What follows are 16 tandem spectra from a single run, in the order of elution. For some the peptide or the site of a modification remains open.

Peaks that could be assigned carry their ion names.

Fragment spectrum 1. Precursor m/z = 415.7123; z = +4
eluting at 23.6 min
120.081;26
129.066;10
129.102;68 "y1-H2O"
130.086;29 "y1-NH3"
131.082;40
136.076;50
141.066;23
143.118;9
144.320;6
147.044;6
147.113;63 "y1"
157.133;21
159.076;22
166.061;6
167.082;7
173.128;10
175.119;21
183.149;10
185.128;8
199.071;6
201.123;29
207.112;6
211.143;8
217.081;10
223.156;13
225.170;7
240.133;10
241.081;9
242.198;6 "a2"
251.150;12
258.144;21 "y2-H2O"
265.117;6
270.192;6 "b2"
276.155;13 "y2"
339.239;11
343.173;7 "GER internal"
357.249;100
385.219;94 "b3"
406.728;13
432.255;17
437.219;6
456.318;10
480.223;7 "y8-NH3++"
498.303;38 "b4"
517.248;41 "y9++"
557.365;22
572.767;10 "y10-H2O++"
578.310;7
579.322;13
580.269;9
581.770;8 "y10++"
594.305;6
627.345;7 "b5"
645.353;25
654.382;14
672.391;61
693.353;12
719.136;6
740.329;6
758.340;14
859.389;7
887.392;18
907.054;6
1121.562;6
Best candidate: RLDLEGERSAQEEK (90%)
Protein: Periplakin (PPL, A0A671V0I1) | Measured neutral mass: 1658.820 Da | Residues whose order the peaks leave open: R1-L2, G6-E12

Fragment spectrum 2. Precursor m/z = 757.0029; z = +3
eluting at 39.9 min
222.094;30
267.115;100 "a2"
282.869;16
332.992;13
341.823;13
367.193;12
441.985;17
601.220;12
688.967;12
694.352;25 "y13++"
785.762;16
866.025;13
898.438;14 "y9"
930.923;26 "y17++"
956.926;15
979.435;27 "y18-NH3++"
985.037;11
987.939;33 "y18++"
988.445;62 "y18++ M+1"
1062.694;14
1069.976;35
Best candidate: MYNDDQDSFVRHEANGSGVK (60%); alternatively something unlisted (40%)
Measured neutral mass: 2267.987 Da

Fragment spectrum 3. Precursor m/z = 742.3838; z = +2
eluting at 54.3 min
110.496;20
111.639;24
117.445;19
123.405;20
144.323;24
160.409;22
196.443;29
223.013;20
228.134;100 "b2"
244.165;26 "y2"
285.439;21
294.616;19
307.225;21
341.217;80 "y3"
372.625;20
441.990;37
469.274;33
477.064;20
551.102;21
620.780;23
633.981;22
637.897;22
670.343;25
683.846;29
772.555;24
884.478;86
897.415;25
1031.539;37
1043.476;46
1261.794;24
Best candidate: LNQFMISPPDPPK (60%); alternatively VQLVQDEAMGPAPK isolated at M+1 (20%); alternatively something unlisted (20%)
Measured neutral mass: 1482.753 Da

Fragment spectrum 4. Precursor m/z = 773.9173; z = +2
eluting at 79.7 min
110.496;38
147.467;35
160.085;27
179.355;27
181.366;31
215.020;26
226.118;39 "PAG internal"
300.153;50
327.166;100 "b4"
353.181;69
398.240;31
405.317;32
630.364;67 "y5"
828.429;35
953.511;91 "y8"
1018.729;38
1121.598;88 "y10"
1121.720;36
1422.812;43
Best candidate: TPAGVPAPPEPLLC(+57.02)K (90%)
Protein: RNA binding motif single stranded interacting protein 1 (RBMS1, A0A671YNI0) | Measured neutral mass: 1545.820 Da | Residues whose order the peaks leave open: T1-G4, P6-A7, P8-E10, P11-K15

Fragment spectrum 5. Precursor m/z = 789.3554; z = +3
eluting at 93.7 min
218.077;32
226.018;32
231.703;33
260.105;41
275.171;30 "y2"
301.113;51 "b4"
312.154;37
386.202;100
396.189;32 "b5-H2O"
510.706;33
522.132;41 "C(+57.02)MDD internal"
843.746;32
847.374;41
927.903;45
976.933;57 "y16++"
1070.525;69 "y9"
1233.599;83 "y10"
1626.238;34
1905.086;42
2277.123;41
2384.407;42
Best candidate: AGDGIVC(+57.02)MDDVYGGTNRYFQK (90%)
Protein: Cystathionine gamma-lyase (CTH, A0A671Z3D7) | Measured neutral mass: 2365.044 Da | Residues whose order the peaks leave open: A1-G4, V6-V11, G13-F19, Q20-K21

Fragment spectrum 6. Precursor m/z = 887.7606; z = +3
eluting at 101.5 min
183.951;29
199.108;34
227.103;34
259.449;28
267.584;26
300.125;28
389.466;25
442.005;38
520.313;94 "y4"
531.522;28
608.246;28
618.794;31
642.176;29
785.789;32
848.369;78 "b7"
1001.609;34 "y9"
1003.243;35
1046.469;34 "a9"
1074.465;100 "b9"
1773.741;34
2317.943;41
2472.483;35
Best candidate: YC(+57.02)RPEAAPEPEMGGDPTAIVPYLK (60%); alternatively something unlisted (40%)
Measured neutral mass: 2660.260 Da

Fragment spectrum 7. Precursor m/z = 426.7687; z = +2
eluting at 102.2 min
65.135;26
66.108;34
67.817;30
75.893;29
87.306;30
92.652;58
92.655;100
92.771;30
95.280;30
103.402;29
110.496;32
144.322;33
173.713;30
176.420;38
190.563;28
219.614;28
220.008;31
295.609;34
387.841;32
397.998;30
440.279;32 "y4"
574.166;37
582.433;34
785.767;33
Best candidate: QGKVVPPK (60%); alternatively something unlisted (40%)
Measured neutral mass: 851.523 Da

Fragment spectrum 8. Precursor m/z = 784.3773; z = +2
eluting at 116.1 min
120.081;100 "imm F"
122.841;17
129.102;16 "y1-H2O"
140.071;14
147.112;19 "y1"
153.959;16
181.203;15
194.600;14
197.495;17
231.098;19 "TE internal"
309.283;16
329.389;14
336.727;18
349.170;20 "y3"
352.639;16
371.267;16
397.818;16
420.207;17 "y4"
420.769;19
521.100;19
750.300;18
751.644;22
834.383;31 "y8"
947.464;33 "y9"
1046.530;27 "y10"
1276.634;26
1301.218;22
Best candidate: SGFTEVLDEVAASDK (99%)
Protein: N-acetyl-D-glucosamine kinase (NAGK, A0A671VP11) | Measured neutral mass: 1566.740 Da | Residues whose order the peaks leave open: S1-E5, D8-A11, S13-D14

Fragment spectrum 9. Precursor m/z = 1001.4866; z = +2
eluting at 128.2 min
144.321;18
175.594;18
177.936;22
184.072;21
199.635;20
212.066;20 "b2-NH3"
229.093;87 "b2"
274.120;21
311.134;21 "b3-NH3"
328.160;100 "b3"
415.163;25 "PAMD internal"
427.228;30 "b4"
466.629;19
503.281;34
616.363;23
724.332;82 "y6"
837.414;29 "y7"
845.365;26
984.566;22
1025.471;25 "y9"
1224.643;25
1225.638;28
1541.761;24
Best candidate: NNVVFFQQGMLPAMDYK (90%)
Protein: UDP-N-acetylhexosamine pyrophosphorylase (UAP1, A0A671W0J6) | Measured neutral mass: 2000.959 Da | Residues whose order the peaks leave open: F5-Q8, G9-M10, P12-K17

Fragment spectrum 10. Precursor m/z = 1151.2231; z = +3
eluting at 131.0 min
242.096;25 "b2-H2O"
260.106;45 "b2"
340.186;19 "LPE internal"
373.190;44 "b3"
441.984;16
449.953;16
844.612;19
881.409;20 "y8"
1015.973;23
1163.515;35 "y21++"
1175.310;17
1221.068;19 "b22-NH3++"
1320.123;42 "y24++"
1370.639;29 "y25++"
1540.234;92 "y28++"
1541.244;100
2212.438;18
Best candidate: QMLPELTSLLTNPREMGNSDETIASTC(+57.02)STVR (60%); alternatively something unlisted (40%)
Measured neutral mass: 3450.647 Da

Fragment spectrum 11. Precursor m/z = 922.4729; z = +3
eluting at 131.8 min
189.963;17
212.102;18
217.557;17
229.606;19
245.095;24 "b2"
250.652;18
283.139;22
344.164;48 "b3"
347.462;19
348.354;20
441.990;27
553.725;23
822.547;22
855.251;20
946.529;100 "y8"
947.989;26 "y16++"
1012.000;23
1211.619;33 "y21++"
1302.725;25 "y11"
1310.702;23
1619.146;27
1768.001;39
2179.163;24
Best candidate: M(+15.99)PVSAQQLFEC(+57.02)GVLDKPTFNQLVK (60%); alternatively something unlisted (40%)
Measured neutral mass: 2764.397 Da

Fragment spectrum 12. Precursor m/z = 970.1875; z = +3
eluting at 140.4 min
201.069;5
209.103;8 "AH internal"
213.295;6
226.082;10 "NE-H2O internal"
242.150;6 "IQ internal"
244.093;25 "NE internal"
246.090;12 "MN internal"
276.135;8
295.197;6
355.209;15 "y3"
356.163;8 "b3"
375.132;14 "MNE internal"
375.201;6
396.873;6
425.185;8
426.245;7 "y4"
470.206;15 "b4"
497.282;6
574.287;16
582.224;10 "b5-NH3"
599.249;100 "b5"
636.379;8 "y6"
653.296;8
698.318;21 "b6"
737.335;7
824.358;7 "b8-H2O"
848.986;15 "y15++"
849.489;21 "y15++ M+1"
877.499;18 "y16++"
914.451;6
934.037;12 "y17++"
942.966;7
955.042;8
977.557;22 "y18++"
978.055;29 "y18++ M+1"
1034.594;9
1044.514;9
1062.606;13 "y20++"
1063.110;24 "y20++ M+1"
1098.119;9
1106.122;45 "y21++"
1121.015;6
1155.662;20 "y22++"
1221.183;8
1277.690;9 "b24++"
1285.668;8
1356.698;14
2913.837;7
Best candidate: (-17.03)-QLMNEVSGLSLGPPRLPVIQC(+57.02)PLAHAK (90%)
Protein: N-acetylneuraminate lyase (npl, A0A671X4G8) | Measured neutral mass: 2907.541 Da | Residues whose order the peaks leave open: Q1-M3, G8-L9, P13-C21, P22-L23, H25-K27

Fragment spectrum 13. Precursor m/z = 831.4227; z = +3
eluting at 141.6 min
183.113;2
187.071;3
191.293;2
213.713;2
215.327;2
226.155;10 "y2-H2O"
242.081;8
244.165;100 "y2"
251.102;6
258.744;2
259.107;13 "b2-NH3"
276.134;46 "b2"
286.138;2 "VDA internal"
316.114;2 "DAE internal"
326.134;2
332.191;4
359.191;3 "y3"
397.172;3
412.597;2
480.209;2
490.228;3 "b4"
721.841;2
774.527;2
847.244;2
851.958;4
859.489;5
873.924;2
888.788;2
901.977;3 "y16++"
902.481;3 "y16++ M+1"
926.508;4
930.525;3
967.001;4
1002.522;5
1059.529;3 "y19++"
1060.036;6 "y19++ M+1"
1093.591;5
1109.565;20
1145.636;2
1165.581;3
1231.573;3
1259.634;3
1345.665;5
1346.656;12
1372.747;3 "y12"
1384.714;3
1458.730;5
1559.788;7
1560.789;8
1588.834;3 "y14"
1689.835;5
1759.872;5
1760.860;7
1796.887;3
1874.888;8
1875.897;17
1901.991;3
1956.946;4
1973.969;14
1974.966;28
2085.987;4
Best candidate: FQVDAETLSESLERLNSTLDPK (90%)
Protein: Envoplakin-like (LOC115575925, A0A671U1Y1) | Measured neutral mass: 2491.246 Da | Residues whose order the peaks leave open: F1-Q2, A5-E6, T7-L8, S9-E10, S11-L19, P21-K22
Looks chimeric with: DYSGFYATIAELQGK/2 at m/z 831.90, with y3 332.19, y8 859.49, y9 930.53, y10 1093.59, y13 1384.71

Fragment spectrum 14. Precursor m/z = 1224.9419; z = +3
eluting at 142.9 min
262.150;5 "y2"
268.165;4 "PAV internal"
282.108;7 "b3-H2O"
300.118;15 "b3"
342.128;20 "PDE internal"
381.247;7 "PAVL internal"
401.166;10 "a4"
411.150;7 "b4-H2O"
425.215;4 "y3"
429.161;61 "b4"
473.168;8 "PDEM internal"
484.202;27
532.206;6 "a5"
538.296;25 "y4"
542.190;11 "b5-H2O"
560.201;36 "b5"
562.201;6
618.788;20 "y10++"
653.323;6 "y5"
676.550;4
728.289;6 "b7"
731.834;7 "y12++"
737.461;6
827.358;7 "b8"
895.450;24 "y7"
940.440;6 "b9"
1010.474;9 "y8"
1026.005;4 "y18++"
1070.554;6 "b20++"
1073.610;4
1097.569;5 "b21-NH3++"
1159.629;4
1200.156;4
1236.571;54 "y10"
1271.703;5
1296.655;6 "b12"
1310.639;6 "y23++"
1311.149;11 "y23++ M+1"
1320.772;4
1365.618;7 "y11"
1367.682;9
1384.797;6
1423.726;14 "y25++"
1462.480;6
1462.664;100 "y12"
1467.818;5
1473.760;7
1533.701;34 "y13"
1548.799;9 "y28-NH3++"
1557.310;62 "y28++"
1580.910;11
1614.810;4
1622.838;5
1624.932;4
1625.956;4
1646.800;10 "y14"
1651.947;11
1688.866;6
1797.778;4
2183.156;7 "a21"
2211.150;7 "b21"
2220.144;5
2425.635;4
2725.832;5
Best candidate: SPDEMPAVLISRPQTGLSFLAPEPEDLEDLYSR (99%)
Protein: 26S proteasome regulatory subunit 6B (PSMC4, A0A671Y2M8) | Measured neutral mass: 3671.804 Da | Residues whose order the peaks leave open: S1-D3, P6-A7, S11-R12, P13-T15, G16-F19, P24-E25, L27-E28, S32-R33

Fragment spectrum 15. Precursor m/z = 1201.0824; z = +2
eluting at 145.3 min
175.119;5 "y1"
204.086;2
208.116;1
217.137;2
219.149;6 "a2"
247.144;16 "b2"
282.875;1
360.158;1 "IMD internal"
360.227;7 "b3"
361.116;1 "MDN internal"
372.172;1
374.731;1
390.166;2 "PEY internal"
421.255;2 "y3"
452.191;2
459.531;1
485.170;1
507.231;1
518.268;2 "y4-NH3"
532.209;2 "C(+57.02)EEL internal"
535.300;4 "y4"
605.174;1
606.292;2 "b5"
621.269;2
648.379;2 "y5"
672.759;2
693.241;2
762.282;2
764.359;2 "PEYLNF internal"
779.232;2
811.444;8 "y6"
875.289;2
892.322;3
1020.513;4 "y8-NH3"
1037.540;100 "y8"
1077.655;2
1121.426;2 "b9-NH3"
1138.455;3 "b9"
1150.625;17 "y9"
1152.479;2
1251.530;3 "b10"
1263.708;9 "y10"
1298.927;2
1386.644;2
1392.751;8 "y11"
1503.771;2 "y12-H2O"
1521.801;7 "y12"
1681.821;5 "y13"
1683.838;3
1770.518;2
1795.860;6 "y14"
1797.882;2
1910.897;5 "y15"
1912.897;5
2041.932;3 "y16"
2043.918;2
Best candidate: VFIMDNC(+57.02)EELIPEYLNFVR (99%)
Measured neutral mass: 2400.150 Da | Residues whose order the peaks leave open: V1-F2, P12-E13, F17-V18

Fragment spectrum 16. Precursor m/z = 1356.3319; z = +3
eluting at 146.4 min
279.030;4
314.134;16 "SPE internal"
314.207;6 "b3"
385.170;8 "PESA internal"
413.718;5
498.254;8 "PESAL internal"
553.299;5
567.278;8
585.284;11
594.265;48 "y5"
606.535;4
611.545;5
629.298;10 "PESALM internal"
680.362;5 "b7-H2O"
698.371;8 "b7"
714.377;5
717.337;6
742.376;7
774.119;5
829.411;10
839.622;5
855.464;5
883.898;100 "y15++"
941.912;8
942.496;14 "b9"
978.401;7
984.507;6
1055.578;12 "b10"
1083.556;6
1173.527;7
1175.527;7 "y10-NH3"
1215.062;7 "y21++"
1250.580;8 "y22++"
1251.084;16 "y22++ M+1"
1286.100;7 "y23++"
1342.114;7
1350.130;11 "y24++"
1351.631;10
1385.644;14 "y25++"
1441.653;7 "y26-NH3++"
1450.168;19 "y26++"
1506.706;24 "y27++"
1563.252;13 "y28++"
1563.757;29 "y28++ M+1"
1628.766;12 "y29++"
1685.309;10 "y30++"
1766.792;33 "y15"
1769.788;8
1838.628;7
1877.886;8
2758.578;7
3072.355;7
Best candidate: LLSPESALMLLEAQAATGYIIDPAYNERMPVDTAC(+57.02)SR (90%)
Protein: Desmoplakin (DSP, A0A671Y523) | Measured neutral mass: 4065.974 Da | Residues whose order the peaks leave open: L1-S3, P4-A7, T17-D22, P23-D32, T33-R37

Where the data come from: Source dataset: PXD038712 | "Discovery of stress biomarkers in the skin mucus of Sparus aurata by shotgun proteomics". The sample under study is from Sparus aurata. The sample: material: skin mucus; treatment: hypoxia. Enzyme used for proteolysis: trypsin. The mass spectrometer was Q Exactive.